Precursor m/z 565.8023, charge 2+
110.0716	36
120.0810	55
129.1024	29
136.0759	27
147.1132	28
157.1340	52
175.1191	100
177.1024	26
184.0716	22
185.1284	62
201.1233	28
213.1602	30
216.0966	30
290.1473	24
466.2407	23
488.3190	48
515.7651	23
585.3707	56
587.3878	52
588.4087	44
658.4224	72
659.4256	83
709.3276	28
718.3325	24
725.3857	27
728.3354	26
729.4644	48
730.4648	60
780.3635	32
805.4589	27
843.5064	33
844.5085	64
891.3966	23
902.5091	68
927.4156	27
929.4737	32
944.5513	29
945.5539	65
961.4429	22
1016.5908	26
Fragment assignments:
* 175.1191 = y1
* 488.3190 = y4
* 585.3707 = y5
* 805.4589 = y7
* 902.5091 = y8
* 136.0759 = imm Y
Leading candidate: NNPGYPSLIR, 0.99
Intensity explained: 20%; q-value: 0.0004
Looks chimeric with: LATNAAVTVLR, 2+, precursor 564.84. Ions: b2 185.1284, y5 587.3878, y6 658.4224, y7 729.4644, y8 843.5064, y9 944.5513

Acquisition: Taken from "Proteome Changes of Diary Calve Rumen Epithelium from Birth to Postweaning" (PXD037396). The sample is from Bos taurus. The digest was prepared with trypsin. Mass spectrometer Q Exactive HF, fragmentation HCD.